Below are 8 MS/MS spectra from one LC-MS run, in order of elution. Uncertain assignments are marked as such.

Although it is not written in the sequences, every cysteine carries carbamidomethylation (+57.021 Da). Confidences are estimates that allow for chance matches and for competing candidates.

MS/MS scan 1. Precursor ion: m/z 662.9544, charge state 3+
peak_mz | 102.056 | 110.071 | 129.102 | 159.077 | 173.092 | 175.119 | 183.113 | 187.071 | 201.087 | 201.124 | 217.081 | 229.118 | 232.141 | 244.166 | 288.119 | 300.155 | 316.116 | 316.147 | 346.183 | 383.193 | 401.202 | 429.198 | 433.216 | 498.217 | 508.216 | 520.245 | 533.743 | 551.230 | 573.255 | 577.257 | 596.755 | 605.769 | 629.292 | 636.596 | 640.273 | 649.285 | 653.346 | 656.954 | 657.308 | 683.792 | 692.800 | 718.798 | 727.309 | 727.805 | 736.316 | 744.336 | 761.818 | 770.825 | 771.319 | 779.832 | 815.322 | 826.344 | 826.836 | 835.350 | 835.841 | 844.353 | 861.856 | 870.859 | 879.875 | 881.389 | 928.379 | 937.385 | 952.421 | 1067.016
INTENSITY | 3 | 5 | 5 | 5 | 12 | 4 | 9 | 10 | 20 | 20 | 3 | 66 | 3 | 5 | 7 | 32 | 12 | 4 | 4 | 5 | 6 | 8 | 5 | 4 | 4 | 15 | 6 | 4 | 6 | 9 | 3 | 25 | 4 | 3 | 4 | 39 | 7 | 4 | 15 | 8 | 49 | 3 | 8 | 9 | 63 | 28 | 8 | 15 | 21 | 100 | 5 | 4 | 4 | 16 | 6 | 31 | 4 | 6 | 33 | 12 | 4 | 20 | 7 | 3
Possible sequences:
  LDAESSSSGSNAHSHSSGGGR, 99%
Calculated monoisotopic mass: 1985.8423 Da; Observed mass: 1985.841 Da
Ion assignments:
imm. E 102.056
imm. H 110.071
DA-CO internal 159.077
AE-CO internal 173.092
y(1) 175.119
DA internal 187.071
AE internal 201.087
a(2) 201.124
ES internal 217.081
b(2) 229.118
y(2) 232.141
AES internal 288.119
b(3) 300.155
DAE internal 316.116
y(4) 346.183
a(4) 401.202
b(4) 429.198
y(5) 433.216
b(5)-H2O 498.217
y(6) 520.245
y(11)++ 533.743
y(12)++ 577.257
y(13)++ 605.769
y(7)-NH3 640.273
y(14)++ 649.285
precursor-H2O+++ 656.954
y(7) 657.308
y(15)-H2O++ 683.792
y(15)++ 692.800
y(8)-NH3 727.309
y(16)-NH3++ 727.805
y(16)++ 736.316
y(8) 744.336
y(17)-H2O++ 770.825
y(17)-NH3++ 771.319
y(17)++ 779.832
y(18)-H2O++ 835.350
y(18)-NH3++ 835.841
y(18)++ 844.353
y(19)-H2O++ 870.859
y(19)++ 879.875
y(9) 881.389
y(20)-H2O++ 928.379
y(20)++ 937.385

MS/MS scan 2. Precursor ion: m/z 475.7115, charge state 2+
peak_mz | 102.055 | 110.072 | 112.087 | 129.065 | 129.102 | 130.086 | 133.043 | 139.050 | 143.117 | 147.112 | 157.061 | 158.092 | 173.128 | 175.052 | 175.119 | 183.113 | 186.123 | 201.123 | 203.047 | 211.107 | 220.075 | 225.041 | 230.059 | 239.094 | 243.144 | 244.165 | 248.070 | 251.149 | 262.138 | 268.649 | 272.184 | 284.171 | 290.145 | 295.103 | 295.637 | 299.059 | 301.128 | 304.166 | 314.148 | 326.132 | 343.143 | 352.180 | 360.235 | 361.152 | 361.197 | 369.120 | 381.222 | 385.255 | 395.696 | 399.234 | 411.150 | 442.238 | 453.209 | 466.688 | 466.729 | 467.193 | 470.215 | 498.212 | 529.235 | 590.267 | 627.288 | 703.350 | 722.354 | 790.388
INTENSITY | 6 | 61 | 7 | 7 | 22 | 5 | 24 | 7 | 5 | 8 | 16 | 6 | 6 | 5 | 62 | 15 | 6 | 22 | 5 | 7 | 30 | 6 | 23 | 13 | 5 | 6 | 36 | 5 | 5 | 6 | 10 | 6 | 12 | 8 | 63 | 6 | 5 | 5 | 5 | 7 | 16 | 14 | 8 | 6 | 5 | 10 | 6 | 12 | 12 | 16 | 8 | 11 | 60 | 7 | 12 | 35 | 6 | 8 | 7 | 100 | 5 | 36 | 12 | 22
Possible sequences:
  CSIHYDR, 99%
Calculated monoisotopic mass: 949.4076 Da; Observed mass: 949.408 Da
Ion assignments:
imm. H 110.072
imm. R-NH3 112.087
a(1) 133.043
y(1)-NH3 158.092
SI-CO internal 173.128
y(1) 175.119
SI-H2O internal 183.113
SI internal 201.123
a(2) 220.075
b(2)-H2O 230.059
b(2) 248.070
IH internal 251.149
y(2) 290.145
y(4)++ 295.637
HY internal 301.128
b(3)-H2O 343.143
y(5)++ 352.180
b(3) 361.152
y(6)++ 395.696
y(3) 453.209
precursor-NH3++ 467.193
a(4) 470.215
b(4) 498.212
y(4) 590.267
y(5) 703.350
y(6) 790.388

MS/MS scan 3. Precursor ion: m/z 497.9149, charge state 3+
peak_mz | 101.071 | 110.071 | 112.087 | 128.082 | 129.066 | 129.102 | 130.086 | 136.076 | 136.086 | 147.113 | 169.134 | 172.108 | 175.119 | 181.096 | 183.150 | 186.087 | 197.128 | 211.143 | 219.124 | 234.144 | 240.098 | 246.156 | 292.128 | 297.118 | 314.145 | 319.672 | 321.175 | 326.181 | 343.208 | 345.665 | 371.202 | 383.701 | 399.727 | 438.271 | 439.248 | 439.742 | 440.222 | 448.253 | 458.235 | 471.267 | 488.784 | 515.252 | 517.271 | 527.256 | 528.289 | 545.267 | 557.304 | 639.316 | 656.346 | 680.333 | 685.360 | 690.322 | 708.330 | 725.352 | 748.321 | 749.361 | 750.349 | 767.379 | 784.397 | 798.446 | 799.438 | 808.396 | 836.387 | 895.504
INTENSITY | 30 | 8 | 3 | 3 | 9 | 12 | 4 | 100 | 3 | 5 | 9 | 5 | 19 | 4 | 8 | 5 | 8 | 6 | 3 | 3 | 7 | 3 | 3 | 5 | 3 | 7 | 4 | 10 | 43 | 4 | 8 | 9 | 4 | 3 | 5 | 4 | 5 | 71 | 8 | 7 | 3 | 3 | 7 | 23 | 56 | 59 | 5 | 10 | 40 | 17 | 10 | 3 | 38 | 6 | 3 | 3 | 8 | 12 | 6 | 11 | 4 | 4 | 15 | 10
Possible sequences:
  RVDSSYQQGQPAR, 99%
Calculated monoisotopic mass: 1490.7226 Da; Observed mass: 1490.723 Da
Ion assignments:
imm. Q 101.071
imm. R-NH3 112.087
imm. Y 136.076
y(3)++ 172.108
y(1) 175.119
QG internal 186.087
y(2) 246.156
YQ internal 292.128
QQG internal 314.145
y(3)-NH3 326.181
y(3) 343.208
b(6)-H2O++ 345.665
b(3) 371.202
b(4)-H2O 440.222
b(4) 458.235
y(4) 471.267
a(5) 517.271
b(5)-H2O 527.256
y(5) 528.289
b(5) 545.267
y(6)-NH3 639.316
y(6) 656.346
a(6) 680.333
b(6)-H2O 690.322
b(6) 708.330
y(7)-NH3 767.379
y(7) 784.397
a(7) 808.396
b(7) 836.387

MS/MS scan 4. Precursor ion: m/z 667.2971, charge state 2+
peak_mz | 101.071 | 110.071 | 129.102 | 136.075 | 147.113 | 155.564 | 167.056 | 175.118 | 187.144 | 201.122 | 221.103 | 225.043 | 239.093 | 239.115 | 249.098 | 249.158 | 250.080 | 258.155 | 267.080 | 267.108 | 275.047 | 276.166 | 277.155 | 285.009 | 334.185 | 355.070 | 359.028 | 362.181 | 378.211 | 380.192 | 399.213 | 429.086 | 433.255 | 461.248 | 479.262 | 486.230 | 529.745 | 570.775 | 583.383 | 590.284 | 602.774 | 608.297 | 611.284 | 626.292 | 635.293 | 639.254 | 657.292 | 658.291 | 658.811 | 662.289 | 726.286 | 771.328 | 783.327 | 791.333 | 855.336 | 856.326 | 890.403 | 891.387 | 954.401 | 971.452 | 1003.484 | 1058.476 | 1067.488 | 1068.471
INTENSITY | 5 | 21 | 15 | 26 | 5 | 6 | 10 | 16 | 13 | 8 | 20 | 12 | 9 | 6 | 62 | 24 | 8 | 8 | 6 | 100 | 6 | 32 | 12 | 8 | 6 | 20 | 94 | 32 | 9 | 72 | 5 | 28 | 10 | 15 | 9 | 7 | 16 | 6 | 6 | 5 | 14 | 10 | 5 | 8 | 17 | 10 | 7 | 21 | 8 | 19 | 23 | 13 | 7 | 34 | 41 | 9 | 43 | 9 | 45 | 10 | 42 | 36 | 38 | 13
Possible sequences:
  EHLVESGMEM[Oxidation]R, 50%
  EHLVESGM[Oxidation]EMR, 45%
These differ only in where the modification sits.
Observed mass: 1332.580 Da
Ion assignments (best match):
imm. H 110.071
y(1) 175.118
a(2) 239.115
b(2)-H2O 249.098
y(2)-CH4SO 258.155
b(2) 267.108
b(3)-H2O 362.181
b(3) 380.192
b(4)-H2O 461.248
b(4) 479.262
y(10)-CH4SO++ 570.775
b(5)-H2O 590.284
y(10)++ 602.774
b(5) 608.297
precursor-CH4SO++ 635.293
y(5) 639.254
precursor-H2O++ 658.291
y(6)-CH4SO 662.289
y(6) 726.286
y(7)-CH4SO 791.333
y(7) 855.336
y(8)-CH4SO 890.403
y(8) 954.401
y(9)-CH4SO 1003.484
y(9) 1067.488

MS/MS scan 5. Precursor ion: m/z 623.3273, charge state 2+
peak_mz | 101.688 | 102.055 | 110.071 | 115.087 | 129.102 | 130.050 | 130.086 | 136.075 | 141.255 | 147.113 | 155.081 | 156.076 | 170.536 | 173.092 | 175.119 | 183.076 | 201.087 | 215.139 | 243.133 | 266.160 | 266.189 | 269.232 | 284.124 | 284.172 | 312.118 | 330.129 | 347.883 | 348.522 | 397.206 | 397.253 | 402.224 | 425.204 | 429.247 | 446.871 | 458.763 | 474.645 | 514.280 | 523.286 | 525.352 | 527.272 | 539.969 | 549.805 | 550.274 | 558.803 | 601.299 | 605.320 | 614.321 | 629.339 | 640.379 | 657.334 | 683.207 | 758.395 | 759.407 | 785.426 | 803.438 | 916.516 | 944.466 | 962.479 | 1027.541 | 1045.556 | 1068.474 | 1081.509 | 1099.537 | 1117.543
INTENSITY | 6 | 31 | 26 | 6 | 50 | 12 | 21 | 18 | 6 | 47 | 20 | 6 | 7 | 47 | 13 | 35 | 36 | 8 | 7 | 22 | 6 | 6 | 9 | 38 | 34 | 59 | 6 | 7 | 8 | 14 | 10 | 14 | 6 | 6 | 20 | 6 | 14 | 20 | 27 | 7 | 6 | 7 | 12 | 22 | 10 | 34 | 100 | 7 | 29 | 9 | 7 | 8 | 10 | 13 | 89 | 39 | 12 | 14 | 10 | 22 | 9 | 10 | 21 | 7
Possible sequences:
  EAELYDKLHK, 99%
Calculated monoisotopic mass: 1244.6401 Da; Observed mass: 1244.640 Da
Ion assignments:
a(1) 102.055
imm. H 110.071
y(1)-H2O 129.102
y(1)-NH3 130.086
imm. Y 136.075
y(1) 147.113
a(2) 173.092
b(2)-H2O 183.076
b(2) 201.087
EL-CO internal 215.139
EL internal 243.133
y(2)-H2O 266.160
y(2) 284.172
b(3)-H2O 312.118
b(3) 330.129
y(3) 397.253
y(6)++ 402.224
b(7)++ 425.204
y(7)++ 458.763
y(8)-H2O++ 514.280
y(8)++ 523.286
y(4) 525.352
y(9)-H2O++ 549.805
b(9)++ 550.274
y(9)++ 558.803
precursor-H2O++ 614.321
y(5) 640.379
y(6)-H2O 785.426
y(6) 803.438
y(7) 916.516
b(8)-H2O 944.466
b(8) 962.479
y(8)-H2O 1027.541
y(8) 1045.556
b(9) 1099.537

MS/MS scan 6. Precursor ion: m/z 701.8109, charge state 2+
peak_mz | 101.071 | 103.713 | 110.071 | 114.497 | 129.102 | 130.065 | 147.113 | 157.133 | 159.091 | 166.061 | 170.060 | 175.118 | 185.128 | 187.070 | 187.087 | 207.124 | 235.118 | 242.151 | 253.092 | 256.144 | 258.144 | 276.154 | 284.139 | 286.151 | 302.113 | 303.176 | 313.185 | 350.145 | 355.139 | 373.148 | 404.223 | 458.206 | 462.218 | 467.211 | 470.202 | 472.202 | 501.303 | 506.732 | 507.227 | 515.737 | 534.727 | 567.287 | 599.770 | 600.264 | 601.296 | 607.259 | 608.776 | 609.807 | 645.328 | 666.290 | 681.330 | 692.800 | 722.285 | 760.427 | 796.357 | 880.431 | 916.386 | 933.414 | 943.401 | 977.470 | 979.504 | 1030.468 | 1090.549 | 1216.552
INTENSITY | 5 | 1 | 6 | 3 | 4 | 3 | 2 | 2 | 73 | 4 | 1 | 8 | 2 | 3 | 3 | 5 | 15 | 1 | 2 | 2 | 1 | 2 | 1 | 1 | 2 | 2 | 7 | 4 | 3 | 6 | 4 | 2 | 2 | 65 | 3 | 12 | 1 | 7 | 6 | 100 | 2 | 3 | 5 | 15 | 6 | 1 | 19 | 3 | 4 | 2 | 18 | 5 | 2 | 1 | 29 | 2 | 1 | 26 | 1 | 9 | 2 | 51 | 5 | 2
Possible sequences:
  ADWPHDNYTQR, 99%
Calculated monoisotopic mass: 1401.6062 Da; Observed mass: 1401.607 Da
Ion assignments:
imm. Q 101.071
imm. H 110.071
imm. W 159.091
y(1) 175.118
b(2) 187.070
PH-CO internal 207.124
PH internal 235.118
HD internal 253.092
WP-CO internal 256.144
WP internal 284.139
y(2)-NH3 286.151
DW internal 302.113
y(2) 303.176
PHD internal 350.145
b(3)-H2O 355.139
b(3) 373.148
y(3) 404.223
y(7)-H2O++ 458.206
y(7)++ 467.211
b(4) 470.202
y(8)-H2O++ 506.732
y(8)-NH3++ 507.227
y(8)++ 515.737
y(4) 567.287
y(9)-H2O++ 599.770
y(9)-NH3++ 600.264
b(5) 607.259
y(9)++ 608.776
y(10)++ 666.290
y(5) 681.330
precursor-H2O++ 692.800
b(6) 722.285
y(6) 796.357
y(7)-NH3 916.386
y(7) 933.414
y(8) 1030.468
y(9) 1216.552

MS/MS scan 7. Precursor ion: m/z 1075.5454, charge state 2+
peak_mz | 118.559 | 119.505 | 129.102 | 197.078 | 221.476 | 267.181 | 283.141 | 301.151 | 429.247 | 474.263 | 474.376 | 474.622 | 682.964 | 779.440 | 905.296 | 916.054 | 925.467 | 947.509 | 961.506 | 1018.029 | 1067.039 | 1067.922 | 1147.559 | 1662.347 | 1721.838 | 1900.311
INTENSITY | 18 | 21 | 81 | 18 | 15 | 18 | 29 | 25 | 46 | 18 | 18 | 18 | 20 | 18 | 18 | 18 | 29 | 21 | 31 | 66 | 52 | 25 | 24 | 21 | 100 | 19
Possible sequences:
  DGKKPNSYIADTTTANAQVR, 90%
Calculated monoisotopic mass: 2149.0764 Da; Observed mass: 2149.076 Da
Ion assignments:
b(3)-H2O 283.141
b(3) 301.151
b(4) 429.247
y(17)++ 925.467
y(9) 961.506
y(19)++ 1018.029
precursor-NH3++ 1067.039
y(11) 1147.559
y(16) 1721.838

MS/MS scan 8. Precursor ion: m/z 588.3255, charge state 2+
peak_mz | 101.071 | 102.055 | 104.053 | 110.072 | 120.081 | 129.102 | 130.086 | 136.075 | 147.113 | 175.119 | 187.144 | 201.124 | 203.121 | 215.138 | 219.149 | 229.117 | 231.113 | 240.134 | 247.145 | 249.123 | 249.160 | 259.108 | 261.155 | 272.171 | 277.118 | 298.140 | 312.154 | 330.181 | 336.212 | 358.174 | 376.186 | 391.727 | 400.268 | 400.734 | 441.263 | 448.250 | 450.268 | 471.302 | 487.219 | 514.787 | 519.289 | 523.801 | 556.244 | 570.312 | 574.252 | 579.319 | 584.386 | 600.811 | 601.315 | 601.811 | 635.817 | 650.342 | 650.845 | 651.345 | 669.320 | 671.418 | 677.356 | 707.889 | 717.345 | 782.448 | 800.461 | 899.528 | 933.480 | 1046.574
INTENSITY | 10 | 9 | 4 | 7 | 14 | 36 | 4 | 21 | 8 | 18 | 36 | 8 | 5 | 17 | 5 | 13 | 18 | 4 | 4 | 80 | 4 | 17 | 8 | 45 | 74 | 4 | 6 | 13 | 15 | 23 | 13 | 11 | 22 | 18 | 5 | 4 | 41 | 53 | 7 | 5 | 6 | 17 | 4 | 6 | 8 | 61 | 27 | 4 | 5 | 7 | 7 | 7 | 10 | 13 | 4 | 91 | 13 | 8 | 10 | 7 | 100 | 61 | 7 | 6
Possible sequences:
  EFVESIAKPR, 99%
Calculated monoisotopic mass: 1174.6346 Da; Observed mass: 1174.636 Da
Ion assignments:
a(1) 102.055
imm. F 120.081
y(1) 175.119
SI internal 201.124
FV-CO internal 219.149
VE internal 229.117
FV internal 247.145
a(2) 249.123
b(2)-H2O 259.108
y(2) 272.171
b(2) 277.118
y(6)++ 336.212
b(3)-H2O 358.174
b(3) 376.186
y(7)-H2O++ 391.727
y(3) 400.268
y(7)++ 400.734
y(8)-H2O++ 441.263
y(8)++ 450.268
y(4) 471.302
b(4)-H2O 487.219
y(9)++ 523.801
b(5)-H2O 574.252
precursor-H2O++ 579.319
y(5) 584.386
y(6) 671.418
y(7)-H2O 782.448
y(7) 800.461
y(8) 899.528

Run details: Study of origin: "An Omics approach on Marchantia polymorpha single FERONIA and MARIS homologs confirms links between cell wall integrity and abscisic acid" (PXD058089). The sample originates from Marchantia polymorpha. Sample details: run type: fraction series; material: thallus with rhizoids; pooled conditions: Tak-1, Tak-2, Mpfer-1, Mpmri-1; extract: strong cation exchange fractionation; fraction: SCX fraction 8. Proteolysis: trypsin. Fragmentation: HCD; instrument: Q Exactive Plus.